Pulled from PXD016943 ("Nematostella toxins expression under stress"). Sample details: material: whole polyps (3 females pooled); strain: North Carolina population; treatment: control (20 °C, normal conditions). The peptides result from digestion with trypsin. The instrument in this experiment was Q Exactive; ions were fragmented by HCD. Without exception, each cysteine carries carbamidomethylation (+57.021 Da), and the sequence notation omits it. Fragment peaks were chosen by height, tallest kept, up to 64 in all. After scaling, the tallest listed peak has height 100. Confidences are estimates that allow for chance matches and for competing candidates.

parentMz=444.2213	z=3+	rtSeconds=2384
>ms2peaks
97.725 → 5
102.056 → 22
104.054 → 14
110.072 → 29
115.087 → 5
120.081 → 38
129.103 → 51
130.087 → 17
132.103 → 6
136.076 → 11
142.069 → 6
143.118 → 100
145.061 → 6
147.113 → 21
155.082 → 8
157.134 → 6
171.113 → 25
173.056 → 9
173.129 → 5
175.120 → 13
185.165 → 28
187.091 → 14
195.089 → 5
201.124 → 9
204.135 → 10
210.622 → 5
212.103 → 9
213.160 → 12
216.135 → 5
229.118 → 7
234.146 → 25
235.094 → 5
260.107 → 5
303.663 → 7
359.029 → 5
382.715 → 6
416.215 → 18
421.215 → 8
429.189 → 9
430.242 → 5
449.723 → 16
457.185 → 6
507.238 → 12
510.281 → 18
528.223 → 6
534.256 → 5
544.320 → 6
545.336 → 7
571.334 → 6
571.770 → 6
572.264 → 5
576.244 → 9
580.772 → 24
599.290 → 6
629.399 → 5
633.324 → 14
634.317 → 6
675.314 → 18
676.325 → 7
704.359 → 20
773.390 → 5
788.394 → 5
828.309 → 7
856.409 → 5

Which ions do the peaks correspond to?
102.06: E immonium, 110.07: H immonium, 120.08: F immonium, 129.10: y1-H2O, 130.09: y1-NH3, 143.12: a2, 145.06: int. DG-CO, 147.11: y1, 171.11: b2, 173.06: int. DG, 195.09: int. GH, 216.14: y2-H2O, 234.15: y2, 421.22: y8²⁺, 449.72: y9²⁺, 457.19: int. FDGH, 507.24: y10²⁺, 571.77: y11-H2O²⁺, 572.26: y11-NH3²⁺, 580.77: y11²⁺, 633.32: y6, 704.36: y7

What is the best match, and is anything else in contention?
#1 AVFDGHAGENVSK 99%

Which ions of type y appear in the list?
y1, y2, y6, y7, y8, y9, y10 and y11.